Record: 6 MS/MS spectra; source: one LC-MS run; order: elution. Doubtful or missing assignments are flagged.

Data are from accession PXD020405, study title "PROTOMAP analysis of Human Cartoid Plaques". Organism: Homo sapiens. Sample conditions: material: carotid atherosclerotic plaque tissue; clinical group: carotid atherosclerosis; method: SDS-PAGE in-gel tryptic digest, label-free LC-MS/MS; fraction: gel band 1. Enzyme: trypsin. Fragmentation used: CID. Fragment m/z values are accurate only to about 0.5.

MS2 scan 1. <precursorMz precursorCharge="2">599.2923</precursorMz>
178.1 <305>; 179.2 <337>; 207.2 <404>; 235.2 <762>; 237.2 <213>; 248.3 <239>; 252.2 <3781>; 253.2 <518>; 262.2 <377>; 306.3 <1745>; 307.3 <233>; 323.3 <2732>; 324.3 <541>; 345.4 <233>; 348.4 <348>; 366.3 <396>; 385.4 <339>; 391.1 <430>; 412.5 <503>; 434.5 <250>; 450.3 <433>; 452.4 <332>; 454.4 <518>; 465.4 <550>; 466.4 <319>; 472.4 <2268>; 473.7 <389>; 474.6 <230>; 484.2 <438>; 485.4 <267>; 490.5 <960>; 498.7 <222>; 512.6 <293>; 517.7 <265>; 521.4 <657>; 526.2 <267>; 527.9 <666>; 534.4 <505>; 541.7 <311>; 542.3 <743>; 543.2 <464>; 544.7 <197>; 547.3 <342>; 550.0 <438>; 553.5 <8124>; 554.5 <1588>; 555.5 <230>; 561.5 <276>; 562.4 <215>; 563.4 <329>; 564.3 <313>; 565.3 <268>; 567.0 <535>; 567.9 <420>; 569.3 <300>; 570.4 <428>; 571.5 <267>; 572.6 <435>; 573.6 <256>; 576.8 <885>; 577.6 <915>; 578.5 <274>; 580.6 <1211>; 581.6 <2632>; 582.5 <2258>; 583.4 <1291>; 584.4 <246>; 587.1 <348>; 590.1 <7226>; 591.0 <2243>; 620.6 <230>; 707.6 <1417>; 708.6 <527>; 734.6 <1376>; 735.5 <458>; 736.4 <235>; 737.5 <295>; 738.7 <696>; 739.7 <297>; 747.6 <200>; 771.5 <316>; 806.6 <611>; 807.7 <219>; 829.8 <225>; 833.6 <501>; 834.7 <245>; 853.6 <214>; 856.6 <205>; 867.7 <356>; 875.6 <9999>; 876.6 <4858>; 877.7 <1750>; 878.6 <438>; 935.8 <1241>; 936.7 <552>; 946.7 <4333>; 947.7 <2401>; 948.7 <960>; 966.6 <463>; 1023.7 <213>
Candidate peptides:
- GH[+57.0215]APC[+57.0215]SSVLGR (30%)
- [+57.0215]-GHAPC[+57.0215]SSVLGR (10%)
Ion assignments for the first candidate:
* 252.2 = b2
* 306.3 = b3-NH3
* 323.3 = b3
* 345.4 = y3
* 580.6 = b5
* 590.1 = prec-H2O(2+)
* 853.6 = b8
* 875.6 = y8
* 876.6 = y8 iso1
* 946.7 = y9
* 947.7 = y9 iso1
* 966.6 = b9
* 1023.7 = b10

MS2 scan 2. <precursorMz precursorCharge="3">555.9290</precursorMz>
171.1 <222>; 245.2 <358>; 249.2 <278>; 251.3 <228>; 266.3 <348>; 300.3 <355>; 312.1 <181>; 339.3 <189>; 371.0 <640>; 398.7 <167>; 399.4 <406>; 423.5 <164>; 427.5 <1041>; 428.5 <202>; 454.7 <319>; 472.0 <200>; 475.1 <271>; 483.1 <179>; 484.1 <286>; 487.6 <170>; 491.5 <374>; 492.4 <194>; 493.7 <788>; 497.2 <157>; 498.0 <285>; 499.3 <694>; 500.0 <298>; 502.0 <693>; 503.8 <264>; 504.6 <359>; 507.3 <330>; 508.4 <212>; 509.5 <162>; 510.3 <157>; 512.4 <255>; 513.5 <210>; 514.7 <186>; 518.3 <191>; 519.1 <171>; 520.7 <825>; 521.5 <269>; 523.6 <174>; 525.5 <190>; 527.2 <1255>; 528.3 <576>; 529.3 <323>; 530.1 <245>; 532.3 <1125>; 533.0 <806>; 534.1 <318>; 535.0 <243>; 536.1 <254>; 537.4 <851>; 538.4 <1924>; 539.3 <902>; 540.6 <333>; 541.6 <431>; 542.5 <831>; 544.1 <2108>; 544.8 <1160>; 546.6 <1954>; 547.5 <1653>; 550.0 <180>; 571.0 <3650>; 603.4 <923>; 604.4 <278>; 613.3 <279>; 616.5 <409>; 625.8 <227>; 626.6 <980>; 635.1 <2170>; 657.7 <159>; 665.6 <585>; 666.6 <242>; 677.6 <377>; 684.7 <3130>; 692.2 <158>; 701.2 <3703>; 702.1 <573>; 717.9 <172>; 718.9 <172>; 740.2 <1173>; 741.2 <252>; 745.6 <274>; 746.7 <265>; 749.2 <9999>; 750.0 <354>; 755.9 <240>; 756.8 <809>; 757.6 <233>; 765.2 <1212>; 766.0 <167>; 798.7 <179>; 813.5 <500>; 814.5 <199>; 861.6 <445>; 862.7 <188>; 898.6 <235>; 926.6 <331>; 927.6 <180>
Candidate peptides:
- HQAFEAELH[+57.0215]ANADR (55%)
- HQAFEAELHANAD[+57.0215]R (20%)
Ion assignments for the first candidate:
* 266.3 = b2
* 427.5 = y7(2+)
* 546.6 = y5
* 665.6 = y11(2+)
* 684.7 = b6
* 701.2 = y12(2+)
* 765.2 = y13(2+)
* 813.5 = b7
* 814.5 = b7 iso1
* 926.6 = b8
* 927.6 = b8 iso1

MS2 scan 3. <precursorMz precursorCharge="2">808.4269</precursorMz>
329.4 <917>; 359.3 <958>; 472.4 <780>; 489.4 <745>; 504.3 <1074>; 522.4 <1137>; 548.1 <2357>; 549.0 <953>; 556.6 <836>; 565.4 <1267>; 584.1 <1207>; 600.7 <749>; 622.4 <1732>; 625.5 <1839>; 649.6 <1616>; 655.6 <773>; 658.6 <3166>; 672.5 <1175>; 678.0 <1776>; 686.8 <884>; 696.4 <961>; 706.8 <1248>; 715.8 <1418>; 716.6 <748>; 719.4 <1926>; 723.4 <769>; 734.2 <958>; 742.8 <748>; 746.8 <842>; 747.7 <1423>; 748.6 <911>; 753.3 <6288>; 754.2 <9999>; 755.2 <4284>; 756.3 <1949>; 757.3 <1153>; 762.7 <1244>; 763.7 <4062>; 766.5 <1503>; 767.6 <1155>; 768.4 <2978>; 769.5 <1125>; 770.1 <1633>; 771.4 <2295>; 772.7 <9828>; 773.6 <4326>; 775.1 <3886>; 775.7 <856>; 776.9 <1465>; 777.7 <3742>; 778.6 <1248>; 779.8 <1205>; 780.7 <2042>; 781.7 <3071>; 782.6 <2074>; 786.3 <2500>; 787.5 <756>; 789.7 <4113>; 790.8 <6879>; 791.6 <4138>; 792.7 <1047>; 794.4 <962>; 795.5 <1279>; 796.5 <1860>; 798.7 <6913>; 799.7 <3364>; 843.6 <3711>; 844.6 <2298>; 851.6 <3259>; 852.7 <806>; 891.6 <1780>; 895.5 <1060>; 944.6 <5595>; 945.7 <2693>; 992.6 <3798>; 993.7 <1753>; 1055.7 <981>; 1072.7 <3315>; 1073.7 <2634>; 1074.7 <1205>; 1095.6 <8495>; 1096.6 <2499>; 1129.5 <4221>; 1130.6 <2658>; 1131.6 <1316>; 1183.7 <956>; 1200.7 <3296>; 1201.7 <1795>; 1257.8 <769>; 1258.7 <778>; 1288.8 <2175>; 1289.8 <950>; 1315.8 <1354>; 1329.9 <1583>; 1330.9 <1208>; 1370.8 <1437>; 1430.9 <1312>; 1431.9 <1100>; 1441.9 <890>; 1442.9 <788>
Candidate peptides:
- GKTEQQTAD[+57.0215]QLLAR (75%)
Ion assignments:
* 359.3 = y3
* 472.4 = y4
* 600.7 = y5
* 672.5 = b6
* 843.6 = y7
* 944.6 = y8
* 945.7 = y8 iso1
* 1055.7 = y9-NH3
* 1072.7 = y9
* 1073.7 = y9 iso1
* 1183.7 = y10-NH3
* 1200.7 = y10
* 1201.7 = y10 iso1
* 1257.8 = b11
* 1329.9 = y11
* 1330.9 = y11 iso1
* 1370.8 = b12
* 1430.9 = y12
* 1431.9 = y12 iso1
* 1441.9 = b13
* 1442.9 = b13 iso1

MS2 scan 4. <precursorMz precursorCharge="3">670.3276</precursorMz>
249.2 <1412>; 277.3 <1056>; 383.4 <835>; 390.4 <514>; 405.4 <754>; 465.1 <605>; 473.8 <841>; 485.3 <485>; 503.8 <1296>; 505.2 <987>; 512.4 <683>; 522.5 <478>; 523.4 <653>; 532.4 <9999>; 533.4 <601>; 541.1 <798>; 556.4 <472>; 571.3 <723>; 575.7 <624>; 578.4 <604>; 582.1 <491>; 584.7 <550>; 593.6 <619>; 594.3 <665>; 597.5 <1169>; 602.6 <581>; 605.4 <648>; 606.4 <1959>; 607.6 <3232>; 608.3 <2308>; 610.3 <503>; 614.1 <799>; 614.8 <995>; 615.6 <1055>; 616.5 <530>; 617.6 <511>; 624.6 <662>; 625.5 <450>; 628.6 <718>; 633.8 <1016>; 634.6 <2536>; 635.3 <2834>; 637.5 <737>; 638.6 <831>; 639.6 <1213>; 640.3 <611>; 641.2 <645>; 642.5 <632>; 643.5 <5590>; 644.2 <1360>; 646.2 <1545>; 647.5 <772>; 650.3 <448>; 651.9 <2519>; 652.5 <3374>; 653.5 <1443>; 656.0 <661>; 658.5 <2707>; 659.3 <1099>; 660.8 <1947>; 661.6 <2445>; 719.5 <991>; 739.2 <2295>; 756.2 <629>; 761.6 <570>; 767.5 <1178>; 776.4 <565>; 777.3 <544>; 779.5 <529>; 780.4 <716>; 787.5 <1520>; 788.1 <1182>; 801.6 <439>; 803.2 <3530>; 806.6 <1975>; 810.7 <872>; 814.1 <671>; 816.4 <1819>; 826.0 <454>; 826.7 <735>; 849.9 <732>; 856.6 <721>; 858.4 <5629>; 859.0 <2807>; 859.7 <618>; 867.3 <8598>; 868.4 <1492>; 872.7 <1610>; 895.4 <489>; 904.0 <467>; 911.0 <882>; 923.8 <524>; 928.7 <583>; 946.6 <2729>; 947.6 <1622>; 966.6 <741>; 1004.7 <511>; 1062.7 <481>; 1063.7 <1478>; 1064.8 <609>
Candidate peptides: none found

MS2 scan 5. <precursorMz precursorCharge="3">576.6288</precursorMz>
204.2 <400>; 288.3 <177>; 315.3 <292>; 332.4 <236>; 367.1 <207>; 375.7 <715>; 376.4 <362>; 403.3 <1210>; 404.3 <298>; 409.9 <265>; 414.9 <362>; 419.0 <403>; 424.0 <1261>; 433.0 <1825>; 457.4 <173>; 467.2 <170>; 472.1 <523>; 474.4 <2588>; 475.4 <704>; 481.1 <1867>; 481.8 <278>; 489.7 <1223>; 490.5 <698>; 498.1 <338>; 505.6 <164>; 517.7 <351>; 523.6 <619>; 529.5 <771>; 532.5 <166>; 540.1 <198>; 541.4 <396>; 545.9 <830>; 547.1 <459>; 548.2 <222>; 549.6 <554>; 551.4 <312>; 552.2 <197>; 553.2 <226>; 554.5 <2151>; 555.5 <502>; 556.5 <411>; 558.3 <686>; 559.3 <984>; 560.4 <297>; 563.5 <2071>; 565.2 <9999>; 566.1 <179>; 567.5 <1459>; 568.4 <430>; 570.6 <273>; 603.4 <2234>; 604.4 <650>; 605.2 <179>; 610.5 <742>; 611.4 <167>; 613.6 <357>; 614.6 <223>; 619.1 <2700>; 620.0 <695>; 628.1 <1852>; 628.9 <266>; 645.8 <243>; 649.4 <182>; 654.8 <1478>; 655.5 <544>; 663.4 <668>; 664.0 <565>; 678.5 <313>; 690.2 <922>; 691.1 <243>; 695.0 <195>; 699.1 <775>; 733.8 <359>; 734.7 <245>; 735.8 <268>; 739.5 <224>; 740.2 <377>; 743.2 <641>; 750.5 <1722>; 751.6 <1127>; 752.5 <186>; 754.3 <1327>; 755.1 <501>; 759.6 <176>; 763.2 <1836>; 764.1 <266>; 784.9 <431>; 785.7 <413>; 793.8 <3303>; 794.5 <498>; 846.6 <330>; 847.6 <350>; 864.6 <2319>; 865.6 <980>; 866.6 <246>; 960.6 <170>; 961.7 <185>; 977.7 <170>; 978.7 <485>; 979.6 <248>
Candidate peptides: unassigned

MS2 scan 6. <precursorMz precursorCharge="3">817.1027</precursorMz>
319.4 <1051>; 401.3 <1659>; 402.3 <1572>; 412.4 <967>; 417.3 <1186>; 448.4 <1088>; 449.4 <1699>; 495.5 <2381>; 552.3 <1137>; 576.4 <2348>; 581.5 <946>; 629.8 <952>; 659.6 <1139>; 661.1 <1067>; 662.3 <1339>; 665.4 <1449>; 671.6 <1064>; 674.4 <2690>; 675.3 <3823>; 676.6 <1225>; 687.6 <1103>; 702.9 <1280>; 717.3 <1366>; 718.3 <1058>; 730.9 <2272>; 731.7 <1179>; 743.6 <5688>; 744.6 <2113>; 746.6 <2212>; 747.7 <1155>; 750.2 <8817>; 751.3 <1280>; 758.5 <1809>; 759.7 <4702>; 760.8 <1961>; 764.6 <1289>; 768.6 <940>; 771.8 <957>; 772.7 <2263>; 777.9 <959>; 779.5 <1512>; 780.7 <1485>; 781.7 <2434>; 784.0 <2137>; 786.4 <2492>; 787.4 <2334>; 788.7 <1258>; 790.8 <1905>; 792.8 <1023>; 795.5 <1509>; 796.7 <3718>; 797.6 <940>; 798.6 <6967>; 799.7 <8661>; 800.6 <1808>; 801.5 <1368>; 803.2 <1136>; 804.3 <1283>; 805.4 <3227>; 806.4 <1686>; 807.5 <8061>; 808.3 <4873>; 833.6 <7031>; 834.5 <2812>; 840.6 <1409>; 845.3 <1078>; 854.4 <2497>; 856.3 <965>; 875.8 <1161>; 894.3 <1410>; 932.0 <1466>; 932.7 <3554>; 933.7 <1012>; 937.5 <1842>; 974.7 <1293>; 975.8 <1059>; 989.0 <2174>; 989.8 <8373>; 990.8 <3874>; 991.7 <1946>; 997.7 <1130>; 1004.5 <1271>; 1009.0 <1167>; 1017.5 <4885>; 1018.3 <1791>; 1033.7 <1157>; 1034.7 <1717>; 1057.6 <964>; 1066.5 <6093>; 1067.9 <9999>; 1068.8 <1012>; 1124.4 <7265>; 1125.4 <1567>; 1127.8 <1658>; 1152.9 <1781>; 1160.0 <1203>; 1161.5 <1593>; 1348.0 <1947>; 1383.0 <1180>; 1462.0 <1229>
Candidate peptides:
- TTLTGLRPGTEYGIGVSAVKED[+57.0215]K (50%)
- TTLTGLRPGTEYGIGVSAVKE[+57.0215]DK (20%)
Ion assignments for the first candidate:
* 319.4 = y2
* 448.4 = y3
* 449.4 = b9(2+)
* 576.4 = y4
* 675.3 = y5
* 743.6 = b7
* 744.6 = b7 iso1
* 746.6 = y6
* 747.7 = y6 iso1
* 750.2 = y21(3+)
* 759.7 = b15(2+)
* 805.4 = y15(2+)
* 833.6 = y7
* 834.5 = y7 iso1
* 840.6 = b8
* 854.4 = y16(2+)
* 932.0 = y17(2+)
* 932.7 = y8
* 933.7 = y8 iso1
* 989.0 = y18(2+)
* 989.8 = y9
* 990.8 = y9 iso1
* 1017.5 = y19(2+)
* 1066.5 = b21(2+)
* 1067.9 = y20(2+)
* 1124.4 = y21(2+)
* 1127.8 = b11
* 1348.0 = b13